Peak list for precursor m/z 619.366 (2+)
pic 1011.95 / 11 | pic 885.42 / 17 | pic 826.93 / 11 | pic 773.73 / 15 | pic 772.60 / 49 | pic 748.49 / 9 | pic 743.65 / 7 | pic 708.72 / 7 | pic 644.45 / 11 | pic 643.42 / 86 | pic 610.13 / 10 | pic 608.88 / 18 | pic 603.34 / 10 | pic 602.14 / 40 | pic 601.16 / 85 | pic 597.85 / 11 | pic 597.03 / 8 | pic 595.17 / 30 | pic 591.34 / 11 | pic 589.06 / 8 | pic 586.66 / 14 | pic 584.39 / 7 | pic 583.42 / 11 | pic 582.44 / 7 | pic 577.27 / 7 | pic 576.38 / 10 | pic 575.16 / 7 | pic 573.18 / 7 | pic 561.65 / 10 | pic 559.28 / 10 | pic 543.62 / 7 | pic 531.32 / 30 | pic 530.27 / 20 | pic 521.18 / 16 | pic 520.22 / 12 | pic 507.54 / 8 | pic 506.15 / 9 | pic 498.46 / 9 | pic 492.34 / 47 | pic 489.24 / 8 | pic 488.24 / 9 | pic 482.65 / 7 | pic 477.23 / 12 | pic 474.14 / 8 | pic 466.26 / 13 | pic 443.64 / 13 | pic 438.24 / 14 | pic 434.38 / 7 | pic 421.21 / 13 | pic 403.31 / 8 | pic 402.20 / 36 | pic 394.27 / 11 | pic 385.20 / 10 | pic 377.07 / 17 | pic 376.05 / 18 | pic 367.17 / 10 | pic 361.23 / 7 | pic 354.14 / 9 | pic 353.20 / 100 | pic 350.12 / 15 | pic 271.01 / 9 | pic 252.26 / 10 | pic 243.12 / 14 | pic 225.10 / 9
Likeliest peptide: (-17.03)-QLQLELKNLR - 99%
Chemical formula: C55H96N16O16
Matched intensity: 41%
Bonds covered: 6 of 9
Protein match: Coronin-2B (Coro2b, Q8BH44)
Precursor neutral mass: 1236.717 Da
Residues the ladder does not order: Q1-L2, N8-R10
What each peak is:
pic 1011.95 / 11 = unknown | pic 885.42 / 17 = y7 | pic 826.93 / 11 = unknown | pic 773.73 / 15 = y6 iso1 | pic 772.60 / 49 = y6 | pic 748.49 / 9 = unknown | pic 743.65 / 7 = unknown | pic 708.72 / 7 = unknown | pic 644.45 / 11 = y5 iso1 | pic 643.42 / 86 = y5 | pic 610.13 / 10 = unknown | pic 608.88 / 18 = unknown | pic 603.34 / 10 = unknown | pic 602.14 / 40 = unknown | pic 601.16 / 85 = unknown | pic 597.85 / 11 = unknown | pic 597.03 / 8 = unknown | pic 595.17 / 30 = b5 | pic 591.34 / 11 = unknown | pic 589.06 / 8 = unknown | pic 586.66 / 14 = unknown | pic 584.39 / 7 = unknown | pic 583.42 / 11 = unknown | pic 582.44 / 7 = unknown | pic 577.27 / 7 = unknown | pic 576.38 / 10 = unknown | pic 575.16 / 7 = unknown | pic 573.18 / 7 = unknown | pic 561.65 / 10 = unknown | pic 559.28 / 10 = unknown | pic 543.62 / 7 = unknown | pic 531.32 / 30 = unknown | pic 530.27 / 20 = y4 | pic 521.18 / 16 = unknown | pic 520.22 / 12 = unknown | pic 507.54 / 8 = y8++ | pic 506.15 / 9 = unknown | pic 498.46 / 9 = unknown | pic 492.34 / 47 = unknown | pic 489.24 / 8 = unknown | pic 488.24 / 9 = unknown | pic 482.65 / 7 = unknown | pic 477.23 / 12 = unknown | pic 474.14 / 8 = unknown | pic 466.26 / 13 = b4 | pic 443.64 / 13 = unknown | pic 438.24 / 14 = a4 | pic 434.38 / 7 = y7-H2O++ | pic 421.21 / 13 = unknown | pic 403.31 / 8 = y3 iso1 | pic 402.20 / 36 = y3 | pic 394.27 / 11 = unknown | pic 385.20 / 10 = y3-NH3 | pic 377.07 / 17 = unknown | pic 376.05 / 18 = unknown | pic 367.17 / 10 = unknown | pic 361.23 / 7 = unknown | pic 354.14 / 9 = b3 iso1 | pic 353.20 / 100 = b3 | pic 350.12 / 15 = unknown | pic 271.01 / 9 = unknown | pic 252.26 / 10 = unknown | pic 243.12 / 14 = unknown | pic 225.10 / 9 = b2

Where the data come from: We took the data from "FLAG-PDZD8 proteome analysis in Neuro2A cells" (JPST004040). Sample origin: Mus musculus. The sample: strain: Neuro2A; material: cells; extract: anti-FLAG immunoprecipitate, SDS-PAGE gel. Proteins were cut into peptides with trypsin. Recorded on LTQ Orbitrap. Fragment tolerance: 0.5 m/z.